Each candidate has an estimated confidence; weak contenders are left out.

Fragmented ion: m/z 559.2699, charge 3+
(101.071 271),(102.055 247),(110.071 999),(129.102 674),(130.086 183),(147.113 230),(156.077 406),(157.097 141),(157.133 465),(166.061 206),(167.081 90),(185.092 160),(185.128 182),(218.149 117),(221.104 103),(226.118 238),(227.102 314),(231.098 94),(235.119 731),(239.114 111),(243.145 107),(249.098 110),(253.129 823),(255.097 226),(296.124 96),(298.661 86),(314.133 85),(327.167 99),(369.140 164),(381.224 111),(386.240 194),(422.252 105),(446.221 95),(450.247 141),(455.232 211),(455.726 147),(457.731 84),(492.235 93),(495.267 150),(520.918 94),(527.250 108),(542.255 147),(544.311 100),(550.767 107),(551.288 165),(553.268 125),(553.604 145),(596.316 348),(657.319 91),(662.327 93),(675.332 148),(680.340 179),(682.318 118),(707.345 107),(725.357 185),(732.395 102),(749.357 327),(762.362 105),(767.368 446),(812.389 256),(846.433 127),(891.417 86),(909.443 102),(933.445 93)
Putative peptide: ALQHTESPSETNKPH (90%)
PTMs: none
Elemental formula: C70H110N22O26
Theoretical neutral mass: 1674.7962 Da
Precursor error: -4.9 ppm
Explained intensity: 66%
Cleavages seen: 13 of 14
Protein: E3 ubiquitin-protein ligase TRIP12 (TRIP12, Q14669)
Species: Homo sapiens
Residues whose order the peaks leave open: A1-L2
Assignments:
(101.071 271) = immonium Q,(102.055 247) = immonium E,(110.071 999) = immonium H,(129.102 674) = none,(130.086 183) = none,(147.113 230) = none,(156.077 406) = y(1),(157.097 141) = int(SP-CO),(157.133 465) = a(2),(166.061 206) = none,(167.081 90) = int(SP-H2O),(185.092 160) = int(SP),(185.128 182) = b(2),(218.149 117) = none,(221.104 103) = int(HT-H2O),(226.118 238) = none,(227.102 314) = none,(231.098 94) = int(TE),(235.119 731) = y(2)-H2O,(239.114 111) = int(HT),(243.145 107) = int(NK),(249.098 110) = none,(253.129 823) = y(2),(255.097 226) = none,(296.124 96) = int(ESP-H2O),(298.661 86) = y(5)++,(314.133 85) = int(ESP),(327.167 99) = none,(369.140 164) = none,(381.224 111) = y(3),(386.240 194) = none,(422.252 105) = a(4),(446.221 95) = y(8)-H2O++,(450.247 141) = b(4),(455.232 211) = none,(455.726 147) = none,(457.731 84) = none,(492.235 93) = none,(495.267 150) = y(4),(520.918 94) = none,(527.250 108) = none,(542.255 147) = none,(544.311 100) = none,(550.767 107) = none,(551.288 165) = b(5),(553.268 125) = prec-H2O+++,(553.604 145) = prec-H2O+++ M+1,(596.316 348) = y(5),(657.319 91) = int(PSETNK),(662.327 93) = b(6)-H2O,(675.332 148) = none,(680.340 179) = b(6),(682.318 118) = y(12)++,(707.345 107) = y(6)-H2O,(725.357 185) = y(6),(732.395 102) = none,(749.357 327) = b(7)-H2O,(762.362 105) = none,(767.368 446) = b(7),(812.389 256) = y(7),(846.433 127) = none,(891.417 86) = none,(909.443 102) = y(8),(933.445 93) = b(9)-H2O

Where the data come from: Organism(s): Homo sapiens. Sample conditions: method: Q Exactive, LC-MS/MS. MS/MS fragmentation: HCD.